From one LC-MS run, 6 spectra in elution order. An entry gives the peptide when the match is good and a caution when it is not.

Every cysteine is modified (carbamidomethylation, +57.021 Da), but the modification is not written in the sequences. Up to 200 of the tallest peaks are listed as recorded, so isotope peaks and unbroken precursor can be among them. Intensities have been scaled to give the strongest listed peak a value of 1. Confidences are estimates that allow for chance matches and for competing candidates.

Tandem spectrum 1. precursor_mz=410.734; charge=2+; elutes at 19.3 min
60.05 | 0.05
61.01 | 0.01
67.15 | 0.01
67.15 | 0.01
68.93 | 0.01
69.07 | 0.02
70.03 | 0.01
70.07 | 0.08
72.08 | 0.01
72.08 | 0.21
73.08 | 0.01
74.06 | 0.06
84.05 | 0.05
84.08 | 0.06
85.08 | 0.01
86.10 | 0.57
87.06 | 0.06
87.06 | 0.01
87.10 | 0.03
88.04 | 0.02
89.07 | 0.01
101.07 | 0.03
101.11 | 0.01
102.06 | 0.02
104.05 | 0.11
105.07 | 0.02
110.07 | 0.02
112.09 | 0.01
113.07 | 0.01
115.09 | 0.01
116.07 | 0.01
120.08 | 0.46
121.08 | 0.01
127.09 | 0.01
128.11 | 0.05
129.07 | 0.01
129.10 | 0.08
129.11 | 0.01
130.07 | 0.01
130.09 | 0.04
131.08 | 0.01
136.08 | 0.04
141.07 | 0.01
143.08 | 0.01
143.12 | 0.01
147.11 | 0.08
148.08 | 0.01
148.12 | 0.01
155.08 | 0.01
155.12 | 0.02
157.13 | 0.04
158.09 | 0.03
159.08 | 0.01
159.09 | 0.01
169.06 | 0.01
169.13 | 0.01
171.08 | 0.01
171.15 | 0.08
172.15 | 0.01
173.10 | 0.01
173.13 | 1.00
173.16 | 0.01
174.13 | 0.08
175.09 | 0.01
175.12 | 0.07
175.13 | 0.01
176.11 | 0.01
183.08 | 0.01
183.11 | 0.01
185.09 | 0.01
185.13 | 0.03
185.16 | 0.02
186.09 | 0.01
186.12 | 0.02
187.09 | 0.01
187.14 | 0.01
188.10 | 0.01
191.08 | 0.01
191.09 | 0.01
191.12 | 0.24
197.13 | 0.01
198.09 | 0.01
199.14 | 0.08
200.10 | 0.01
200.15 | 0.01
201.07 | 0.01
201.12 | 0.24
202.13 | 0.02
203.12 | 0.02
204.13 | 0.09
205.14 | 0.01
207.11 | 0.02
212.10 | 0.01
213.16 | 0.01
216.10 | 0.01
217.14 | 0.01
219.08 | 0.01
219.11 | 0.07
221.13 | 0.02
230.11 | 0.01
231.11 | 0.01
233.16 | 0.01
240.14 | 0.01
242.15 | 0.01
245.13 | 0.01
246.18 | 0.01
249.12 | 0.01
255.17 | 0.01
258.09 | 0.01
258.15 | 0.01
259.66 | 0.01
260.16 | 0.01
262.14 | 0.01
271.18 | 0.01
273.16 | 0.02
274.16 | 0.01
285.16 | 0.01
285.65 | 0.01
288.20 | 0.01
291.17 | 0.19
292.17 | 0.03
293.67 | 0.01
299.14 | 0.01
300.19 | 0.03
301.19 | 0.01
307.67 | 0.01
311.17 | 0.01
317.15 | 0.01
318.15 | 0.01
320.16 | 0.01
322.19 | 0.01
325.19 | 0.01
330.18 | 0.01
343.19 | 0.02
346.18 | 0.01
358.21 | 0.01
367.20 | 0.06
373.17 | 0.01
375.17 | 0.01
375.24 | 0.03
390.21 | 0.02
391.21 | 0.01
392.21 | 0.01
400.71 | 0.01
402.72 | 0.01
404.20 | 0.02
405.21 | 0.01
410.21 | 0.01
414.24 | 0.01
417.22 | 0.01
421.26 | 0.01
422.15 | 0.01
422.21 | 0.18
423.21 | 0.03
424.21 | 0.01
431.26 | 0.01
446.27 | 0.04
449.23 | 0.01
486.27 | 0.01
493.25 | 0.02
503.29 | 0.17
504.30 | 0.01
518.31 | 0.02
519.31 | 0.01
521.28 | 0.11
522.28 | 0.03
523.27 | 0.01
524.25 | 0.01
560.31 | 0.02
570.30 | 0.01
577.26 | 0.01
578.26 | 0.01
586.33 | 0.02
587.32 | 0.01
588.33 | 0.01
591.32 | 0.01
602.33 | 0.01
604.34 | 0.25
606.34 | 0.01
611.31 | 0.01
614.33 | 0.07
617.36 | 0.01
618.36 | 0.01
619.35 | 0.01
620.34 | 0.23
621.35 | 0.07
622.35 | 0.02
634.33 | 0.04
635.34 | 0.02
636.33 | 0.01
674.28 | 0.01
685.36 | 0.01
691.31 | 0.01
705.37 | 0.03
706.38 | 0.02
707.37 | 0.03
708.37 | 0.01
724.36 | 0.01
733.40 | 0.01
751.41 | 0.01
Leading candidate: SIVVMSGK (prob. 99%)
Neutral mass: 819.453 Da | Order taken from the database: S1-I2
Explained peaks:
147.11  y1
204.13  y2
291.17  y3
422.21  y4
521.28  y5
620.34  y6
201.12  b2
300.19  b3
129.10  y1-H2O
130.09  y1-NH3
186.12  y2-H2O
273.16  y3-H2O
404.20  y4-H2O
602.33  y6-H2O
358.21  y7-H2O++
183.11  b2-H2O
60.05  a1
173.13  a2
171.15  int(VV-CO)
185.16  int(IV-CO)
191.08  int(MS-CO)
199.14  int(VV)
201.07  int(MS-H2O)
203.12  int(VM-CO)
213.16  int(IV)
219.08  int(MS)
231.11  int(VM)
318.15  int(VMS)
330.18  int(VVM)
375.17  int(VMSG)
417.22  int(VVMS)
72.08  Imm-V
84.08  Imm-K-NH3
86.10  Imm-L/I
101.11  Imm-K
104.05  Imm-M
73.08  Imm-V iso1
85.08  Imm-K-NH3 iso1
87.10  Imm-L/I iso1
148.12  y1 iso1
172.15  int(VV-CO) iso1
174.13  a2 iso1
200.15  int(VV) iso1
202.13  b2 iso1
205.14  y2 iso1
292.17  y3 iso1
423.21  y4 iso1
522.28  y5 iso1
621.35  y6 iso1
622.35  y6 iso2

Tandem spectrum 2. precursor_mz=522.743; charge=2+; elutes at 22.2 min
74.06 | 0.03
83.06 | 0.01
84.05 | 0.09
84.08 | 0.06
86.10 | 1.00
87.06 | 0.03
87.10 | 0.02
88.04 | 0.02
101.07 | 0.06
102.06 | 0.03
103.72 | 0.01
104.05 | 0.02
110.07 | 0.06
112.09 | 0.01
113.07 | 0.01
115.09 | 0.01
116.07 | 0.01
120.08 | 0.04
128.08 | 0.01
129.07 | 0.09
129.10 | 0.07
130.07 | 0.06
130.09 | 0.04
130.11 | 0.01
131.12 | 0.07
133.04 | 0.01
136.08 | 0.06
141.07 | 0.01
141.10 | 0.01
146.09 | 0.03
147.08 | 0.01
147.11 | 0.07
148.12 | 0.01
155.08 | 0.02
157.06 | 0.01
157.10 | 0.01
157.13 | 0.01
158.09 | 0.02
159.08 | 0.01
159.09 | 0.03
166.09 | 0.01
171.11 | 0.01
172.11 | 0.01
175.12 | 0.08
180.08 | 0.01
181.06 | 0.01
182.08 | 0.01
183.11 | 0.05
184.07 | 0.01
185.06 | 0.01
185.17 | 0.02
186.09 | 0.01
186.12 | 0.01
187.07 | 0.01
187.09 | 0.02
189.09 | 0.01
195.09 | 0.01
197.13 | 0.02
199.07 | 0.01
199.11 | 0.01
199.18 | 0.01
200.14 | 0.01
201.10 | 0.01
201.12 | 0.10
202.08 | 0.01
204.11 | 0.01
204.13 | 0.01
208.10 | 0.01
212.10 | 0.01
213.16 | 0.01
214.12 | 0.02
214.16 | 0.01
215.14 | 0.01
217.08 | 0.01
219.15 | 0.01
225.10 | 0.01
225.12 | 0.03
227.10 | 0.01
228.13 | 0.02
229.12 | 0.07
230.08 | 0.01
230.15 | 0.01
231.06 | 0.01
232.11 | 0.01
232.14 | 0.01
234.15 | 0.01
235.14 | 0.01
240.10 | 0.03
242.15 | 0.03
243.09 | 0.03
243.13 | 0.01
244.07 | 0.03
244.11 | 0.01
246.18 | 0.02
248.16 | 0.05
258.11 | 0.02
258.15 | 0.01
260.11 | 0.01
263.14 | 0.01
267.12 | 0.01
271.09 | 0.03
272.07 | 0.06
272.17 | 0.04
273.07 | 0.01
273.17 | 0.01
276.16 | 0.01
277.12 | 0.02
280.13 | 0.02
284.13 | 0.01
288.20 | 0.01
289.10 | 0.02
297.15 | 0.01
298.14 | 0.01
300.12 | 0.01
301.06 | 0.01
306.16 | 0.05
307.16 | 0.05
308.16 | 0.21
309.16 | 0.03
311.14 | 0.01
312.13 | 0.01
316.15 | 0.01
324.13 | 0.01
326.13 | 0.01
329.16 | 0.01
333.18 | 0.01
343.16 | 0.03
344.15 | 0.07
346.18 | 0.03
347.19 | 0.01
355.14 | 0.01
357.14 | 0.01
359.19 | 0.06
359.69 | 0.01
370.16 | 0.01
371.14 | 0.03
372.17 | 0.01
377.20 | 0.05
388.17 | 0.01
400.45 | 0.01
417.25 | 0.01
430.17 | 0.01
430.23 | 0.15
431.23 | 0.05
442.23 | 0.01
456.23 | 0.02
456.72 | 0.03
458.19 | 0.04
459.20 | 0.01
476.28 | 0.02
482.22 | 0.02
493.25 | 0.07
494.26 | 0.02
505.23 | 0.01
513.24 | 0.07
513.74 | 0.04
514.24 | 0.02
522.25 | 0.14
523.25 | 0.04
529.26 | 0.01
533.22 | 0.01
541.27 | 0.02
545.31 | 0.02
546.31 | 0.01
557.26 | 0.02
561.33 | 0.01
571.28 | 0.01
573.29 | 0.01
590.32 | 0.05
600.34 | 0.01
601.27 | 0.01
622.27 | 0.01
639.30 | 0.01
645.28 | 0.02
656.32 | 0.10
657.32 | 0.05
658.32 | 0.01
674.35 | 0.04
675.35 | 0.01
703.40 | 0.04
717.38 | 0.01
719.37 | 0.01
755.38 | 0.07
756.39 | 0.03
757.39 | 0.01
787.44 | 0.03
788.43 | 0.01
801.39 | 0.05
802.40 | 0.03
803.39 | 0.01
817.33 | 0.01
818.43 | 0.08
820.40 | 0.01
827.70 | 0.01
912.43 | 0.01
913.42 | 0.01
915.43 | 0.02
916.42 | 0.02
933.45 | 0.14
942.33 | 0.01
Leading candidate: QCVYFNGR with an M+1 precursor (prob. 98%)
Neutral mass: 1043.471 Da (M+1 peak) | Order taken from the database: Q1-C2
Explained peaks:
175.12  y1
232.14  y2
346.18  y3
493.25  y4
656.32  y5
755.38  y6
289.10  b2
388.17  b3
158.09  y1-NH3
329.16  y3-NH3
271.09  b2-H2O
272.07  b2-NH3
370.16  b3-H2O
371.14  b3-NH3
101.07  a1
513.24  p-H2O++
84.05  Imm-Q-NH3
87.06  Imm-N
112.09  Imm-R-NH3
120.08  Imm-F
133.04  Imm-C(cam)
136.08  Imm-Y
273.07  b2-NH3 iso1
347.19  y3 iso1
494.26  y4 iso1
513.74  p-H2O++ iso1
514.24  p-H2O++ iso2
657.32  y5 iso1
658.32  y5 iso2
756.39  y6 iso1
757.39  y6 iso2

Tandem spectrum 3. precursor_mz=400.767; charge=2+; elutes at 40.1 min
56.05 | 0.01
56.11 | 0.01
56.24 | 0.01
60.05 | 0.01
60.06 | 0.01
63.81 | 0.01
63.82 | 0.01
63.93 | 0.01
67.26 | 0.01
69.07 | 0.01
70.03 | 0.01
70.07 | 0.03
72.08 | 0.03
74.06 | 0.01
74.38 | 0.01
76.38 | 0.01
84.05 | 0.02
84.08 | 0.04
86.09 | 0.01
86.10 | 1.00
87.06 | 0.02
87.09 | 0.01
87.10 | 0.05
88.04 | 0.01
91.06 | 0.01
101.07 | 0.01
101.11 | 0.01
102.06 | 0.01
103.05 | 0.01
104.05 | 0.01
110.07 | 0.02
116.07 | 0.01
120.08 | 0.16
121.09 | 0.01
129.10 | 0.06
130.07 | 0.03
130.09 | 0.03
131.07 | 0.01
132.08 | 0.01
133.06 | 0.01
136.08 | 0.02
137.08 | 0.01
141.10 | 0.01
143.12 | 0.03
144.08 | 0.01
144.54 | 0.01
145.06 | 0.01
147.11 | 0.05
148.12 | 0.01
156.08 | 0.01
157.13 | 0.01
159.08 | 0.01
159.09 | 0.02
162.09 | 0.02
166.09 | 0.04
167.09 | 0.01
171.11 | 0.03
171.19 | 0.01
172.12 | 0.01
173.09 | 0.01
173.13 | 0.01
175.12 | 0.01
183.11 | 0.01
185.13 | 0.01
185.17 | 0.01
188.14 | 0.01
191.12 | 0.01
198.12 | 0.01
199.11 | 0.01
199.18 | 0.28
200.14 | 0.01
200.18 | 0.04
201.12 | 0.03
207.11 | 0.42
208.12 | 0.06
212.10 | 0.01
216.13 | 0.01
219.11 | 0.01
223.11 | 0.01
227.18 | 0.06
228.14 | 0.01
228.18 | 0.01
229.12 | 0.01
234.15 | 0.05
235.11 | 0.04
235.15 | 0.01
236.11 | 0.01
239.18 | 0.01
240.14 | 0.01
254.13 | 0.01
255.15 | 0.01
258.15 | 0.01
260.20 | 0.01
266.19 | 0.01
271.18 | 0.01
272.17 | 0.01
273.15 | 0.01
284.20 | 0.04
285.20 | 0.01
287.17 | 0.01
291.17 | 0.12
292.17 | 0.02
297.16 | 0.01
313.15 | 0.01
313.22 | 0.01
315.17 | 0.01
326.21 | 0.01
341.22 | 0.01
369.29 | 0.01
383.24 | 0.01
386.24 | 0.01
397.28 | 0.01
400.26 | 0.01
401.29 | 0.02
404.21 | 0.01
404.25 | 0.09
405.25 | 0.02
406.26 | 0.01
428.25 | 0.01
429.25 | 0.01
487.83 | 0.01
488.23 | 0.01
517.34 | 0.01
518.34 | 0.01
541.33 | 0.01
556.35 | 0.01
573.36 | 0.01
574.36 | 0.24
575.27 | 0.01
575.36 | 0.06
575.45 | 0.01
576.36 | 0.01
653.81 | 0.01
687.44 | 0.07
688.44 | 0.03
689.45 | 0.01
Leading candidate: LLGIIGSK (prob. 99%)
Neutral mass: 799.519 Da | Order taken from the database: none
Explained peaks:
147.11  y1
234.15  y2
291.17  y3
404.25  y4
517.34  y5
574.36  y6
687.44  y7
227.18  b2
284.20  b3
397.28  b4
129.10  y1-H2O
130.09  y1-NH3
216.13  y2-H2O
273.15  y3-H2O
386.24  y4-H2O
556.35  y6-H2O
266.19  b3-H2O
199.18  a2
369.29  a4
143.12  int(LG-CO)
145.06  int(GS)
171.11  int(LG)
240.14  int(IGS-H2O)
258.15  int(IGS)
341.22  int(GIIG)
60.05  Imm-S
84.08  Imm-K-NH3
86.10  Imm-L/I
101.11  Imm-K
87.10  Imm-L/I iso1
148.12  y1 iso1
172.12  int(LG) iso1
200.18  a2 iso1
228.18  b2 iso1
235.15  y2 iso1
285.20  b3 iso1
292.17  y3 iso1
405.25  y4 iso1
406.26  y4 iso2
518.34  y5 iso1
575.36  y6 iso1
576.36  y6 iso2
688.44  y7 iso1
689.45  y7 iso2

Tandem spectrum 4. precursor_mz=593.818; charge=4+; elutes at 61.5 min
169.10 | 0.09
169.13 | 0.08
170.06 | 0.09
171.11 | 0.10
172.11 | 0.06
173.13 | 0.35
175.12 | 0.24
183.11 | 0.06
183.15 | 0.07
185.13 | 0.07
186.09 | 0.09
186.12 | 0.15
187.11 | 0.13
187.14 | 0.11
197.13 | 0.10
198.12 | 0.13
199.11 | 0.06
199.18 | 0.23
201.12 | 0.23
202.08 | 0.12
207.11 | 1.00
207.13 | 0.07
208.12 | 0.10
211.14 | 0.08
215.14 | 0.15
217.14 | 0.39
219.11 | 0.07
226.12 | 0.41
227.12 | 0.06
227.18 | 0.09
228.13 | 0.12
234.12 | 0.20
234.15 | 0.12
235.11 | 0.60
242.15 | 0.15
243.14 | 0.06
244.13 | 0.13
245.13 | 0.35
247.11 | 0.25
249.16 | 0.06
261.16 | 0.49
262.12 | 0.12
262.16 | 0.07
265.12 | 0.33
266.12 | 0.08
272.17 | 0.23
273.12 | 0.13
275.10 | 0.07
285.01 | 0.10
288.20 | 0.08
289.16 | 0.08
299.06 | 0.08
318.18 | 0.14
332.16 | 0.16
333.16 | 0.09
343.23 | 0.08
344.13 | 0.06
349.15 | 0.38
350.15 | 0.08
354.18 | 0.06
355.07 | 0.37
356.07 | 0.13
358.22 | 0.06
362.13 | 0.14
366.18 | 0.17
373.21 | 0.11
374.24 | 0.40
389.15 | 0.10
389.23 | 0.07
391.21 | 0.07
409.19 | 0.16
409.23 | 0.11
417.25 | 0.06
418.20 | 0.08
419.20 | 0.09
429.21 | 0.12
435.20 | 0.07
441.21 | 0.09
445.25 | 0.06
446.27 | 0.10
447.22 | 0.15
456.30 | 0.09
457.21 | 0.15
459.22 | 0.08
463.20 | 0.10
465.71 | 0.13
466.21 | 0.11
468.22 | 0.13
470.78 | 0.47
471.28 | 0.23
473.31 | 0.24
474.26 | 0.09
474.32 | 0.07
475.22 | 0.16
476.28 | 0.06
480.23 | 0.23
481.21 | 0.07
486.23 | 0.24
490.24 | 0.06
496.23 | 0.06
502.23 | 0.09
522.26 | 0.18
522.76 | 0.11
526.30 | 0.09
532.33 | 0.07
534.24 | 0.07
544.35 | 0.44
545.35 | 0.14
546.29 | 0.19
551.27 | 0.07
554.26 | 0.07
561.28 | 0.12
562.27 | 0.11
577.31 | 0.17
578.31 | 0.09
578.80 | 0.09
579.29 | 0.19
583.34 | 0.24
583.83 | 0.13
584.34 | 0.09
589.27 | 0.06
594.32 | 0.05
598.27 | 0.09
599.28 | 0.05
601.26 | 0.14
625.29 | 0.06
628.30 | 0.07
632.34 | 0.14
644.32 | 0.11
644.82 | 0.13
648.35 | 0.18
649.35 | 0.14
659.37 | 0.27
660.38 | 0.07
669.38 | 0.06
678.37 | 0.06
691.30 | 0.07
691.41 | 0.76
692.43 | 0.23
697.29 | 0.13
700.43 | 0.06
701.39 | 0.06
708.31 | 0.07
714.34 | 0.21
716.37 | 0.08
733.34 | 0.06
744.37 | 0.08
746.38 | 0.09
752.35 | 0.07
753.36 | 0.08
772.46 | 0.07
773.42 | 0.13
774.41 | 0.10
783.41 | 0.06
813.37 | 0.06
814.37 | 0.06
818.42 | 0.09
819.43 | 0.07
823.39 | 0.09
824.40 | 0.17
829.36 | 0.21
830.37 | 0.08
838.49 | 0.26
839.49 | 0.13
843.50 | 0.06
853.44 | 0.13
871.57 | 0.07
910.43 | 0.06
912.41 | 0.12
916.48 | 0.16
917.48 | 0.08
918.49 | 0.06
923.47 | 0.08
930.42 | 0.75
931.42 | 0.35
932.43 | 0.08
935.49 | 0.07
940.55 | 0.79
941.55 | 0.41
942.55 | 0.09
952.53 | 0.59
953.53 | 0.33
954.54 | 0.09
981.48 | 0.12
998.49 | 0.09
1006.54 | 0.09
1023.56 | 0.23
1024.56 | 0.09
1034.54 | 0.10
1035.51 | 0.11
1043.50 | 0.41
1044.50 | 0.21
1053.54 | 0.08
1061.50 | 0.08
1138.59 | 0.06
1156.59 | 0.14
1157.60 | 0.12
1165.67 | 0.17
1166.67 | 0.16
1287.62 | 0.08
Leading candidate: SVSNAFVSDWLPQPAILHHPR with an M+1 precursor (prob. 90%)
Neutral mass: 2371.243 Da (M+1 peak) | Order taken from the database: S1-V2, S3-A5, F6-L11, P12-Q13
Explained peaks:
175.12  y1
272.17  y2
409.23  y3
546.29  y4
659.37  y5
772.46  y6
843.50  y7
940.55  y8
470.78  y8++
1165.67  y10
583.34  y10++
389.23  y10+++
187.11  b2
459.22  b5
526.30  y9-NH3++
169.10  b2-H2O
441.21  b5-H2O
471.28  y8++ iso1
583.83  y10++ iso1
584.34  y10++ iso2
660.38  y5 iso1
941.55  y8 iso1
942.55  y8 iso2
1166.67  y10 iso1

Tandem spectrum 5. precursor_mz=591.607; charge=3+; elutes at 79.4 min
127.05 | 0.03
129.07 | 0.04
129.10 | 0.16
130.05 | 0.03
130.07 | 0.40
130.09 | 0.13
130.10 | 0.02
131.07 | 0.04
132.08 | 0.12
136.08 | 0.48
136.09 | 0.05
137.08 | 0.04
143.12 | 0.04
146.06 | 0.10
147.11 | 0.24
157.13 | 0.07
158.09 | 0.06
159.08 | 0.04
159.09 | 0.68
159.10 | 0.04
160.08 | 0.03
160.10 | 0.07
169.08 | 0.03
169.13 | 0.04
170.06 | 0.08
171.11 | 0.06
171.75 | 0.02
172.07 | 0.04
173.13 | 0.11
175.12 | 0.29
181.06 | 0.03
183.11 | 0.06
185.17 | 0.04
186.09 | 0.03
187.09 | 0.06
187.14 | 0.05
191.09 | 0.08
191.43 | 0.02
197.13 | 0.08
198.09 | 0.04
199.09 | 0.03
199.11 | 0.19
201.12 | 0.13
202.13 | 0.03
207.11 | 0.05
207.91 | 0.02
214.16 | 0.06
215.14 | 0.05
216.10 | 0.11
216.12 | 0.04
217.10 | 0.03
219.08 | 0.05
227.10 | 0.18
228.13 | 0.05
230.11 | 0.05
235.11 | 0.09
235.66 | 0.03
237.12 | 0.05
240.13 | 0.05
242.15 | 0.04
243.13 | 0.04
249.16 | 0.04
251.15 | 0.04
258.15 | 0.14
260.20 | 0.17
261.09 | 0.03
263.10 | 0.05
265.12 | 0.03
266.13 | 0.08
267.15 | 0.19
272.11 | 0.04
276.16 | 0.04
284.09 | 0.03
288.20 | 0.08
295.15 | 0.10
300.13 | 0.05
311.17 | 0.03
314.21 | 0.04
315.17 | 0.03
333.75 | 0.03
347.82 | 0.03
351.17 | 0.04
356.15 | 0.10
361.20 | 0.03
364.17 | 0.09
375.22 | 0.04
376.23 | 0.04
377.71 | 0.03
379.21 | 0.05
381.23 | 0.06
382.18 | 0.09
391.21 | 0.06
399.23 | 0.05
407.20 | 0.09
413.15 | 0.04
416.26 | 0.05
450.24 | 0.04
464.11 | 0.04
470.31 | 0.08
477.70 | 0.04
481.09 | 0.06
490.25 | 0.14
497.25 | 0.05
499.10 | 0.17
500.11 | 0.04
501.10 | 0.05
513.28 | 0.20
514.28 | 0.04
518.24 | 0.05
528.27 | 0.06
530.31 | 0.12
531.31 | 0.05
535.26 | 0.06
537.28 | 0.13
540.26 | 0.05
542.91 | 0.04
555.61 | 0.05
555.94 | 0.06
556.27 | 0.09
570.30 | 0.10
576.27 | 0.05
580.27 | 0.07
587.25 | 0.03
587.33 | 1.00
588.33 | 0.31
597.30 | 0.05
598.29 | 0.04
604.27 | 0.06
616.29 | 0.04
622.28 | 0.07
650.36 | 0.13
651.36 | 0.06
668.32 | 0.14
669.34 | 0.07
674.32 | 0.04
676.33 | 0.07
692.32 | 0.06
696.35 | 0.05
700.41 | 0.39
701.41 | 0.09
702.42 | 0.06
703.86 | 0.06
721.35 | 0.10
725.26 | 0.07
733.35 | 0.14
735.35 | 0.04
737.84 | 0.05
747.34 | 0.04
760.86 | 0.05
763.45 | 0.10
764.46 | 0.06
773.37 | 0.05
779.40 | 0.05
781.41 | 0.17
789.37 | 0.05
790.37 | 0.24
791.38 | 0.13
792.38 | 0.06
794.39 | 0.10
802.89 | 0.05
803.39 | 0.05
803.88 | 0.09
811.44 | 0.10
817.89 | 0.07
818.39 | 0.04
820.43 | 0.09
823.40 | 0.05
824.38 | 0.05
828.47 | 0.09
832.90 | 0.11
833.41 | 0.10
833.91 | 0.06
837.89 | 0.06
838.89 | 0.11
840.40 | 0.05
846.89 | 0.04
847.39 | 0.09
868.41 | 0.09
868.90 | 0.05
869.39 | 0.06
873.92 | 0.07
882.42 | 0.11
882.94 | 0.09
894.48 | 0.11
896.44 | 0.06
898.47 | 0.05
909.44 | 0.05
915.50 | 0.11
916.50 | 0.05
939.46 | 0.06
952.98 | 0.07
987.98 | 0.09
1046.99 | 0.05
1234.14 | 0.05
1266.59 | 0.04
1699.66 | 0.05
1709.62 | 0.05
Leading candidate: FFSLEGDWGGWDDLK with an M+1 precursor (prob. 98%)
Neutral mass: 1771.799 Da (M+1 peak) | Order taken from the database: L4-W8
Explained peaks:
147.11  y1
260.20  y2
375.22  y3
490.25  y4
676.33  y5
733.35  y6
790.37  y7
295.15  b2
382.18  b3
129.10  y1-H2O
130.09  y1-NH3
364.17  b3-H2O
267.15  a2
159.09  Imm-W
160.10  Imm-W iso1
791.38  y7 iso1
792.38  y7 iso2

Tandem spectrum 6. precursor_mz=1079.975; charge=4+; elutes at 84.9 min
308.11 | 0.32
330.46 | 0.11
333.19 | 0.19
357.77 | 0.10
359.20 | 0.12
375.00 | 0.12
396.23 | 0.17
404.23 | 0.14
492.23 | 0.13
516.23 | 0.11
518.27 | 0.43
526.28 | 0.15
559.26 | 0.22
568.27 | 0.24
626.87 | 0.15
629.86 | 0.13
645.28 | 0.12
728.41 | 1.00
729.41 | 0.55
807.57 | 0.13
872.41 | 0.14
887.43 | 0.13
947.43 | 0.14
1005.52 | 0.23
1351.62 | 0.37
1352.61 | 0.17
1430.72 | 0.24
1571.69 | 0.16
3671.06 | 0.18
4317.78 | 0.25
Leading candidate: FCIASNGAVNTLLSAEDVLSCCSNCGYGCEGGYPINAWK with an M+2 precursor (prob. 50%); or FCIASNGAVNTLLSAEDVLSCCSN(deam)CGYGCEGGYPINAWK with an M+1 precursor (prob. 5%)
Neutral mass: 4315.871 Da (M+2 peak)
Explained peaks, taking the likeliest candidate:
333.19  y2
404.23  y3
518.27  y4
728.41  y6
1005.52  y9
1351.62  y12
1571.69  y14
308.11  b2
492.23  b4
1430.72  b14-H2O
396.23  int(PINA)
729.41  y6 iso1

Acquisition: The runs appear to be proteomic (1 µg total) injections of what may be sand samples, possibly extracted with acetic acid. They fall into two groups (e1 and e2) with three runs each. The protease here was trypsin. Fragmentation was carried out by HCD.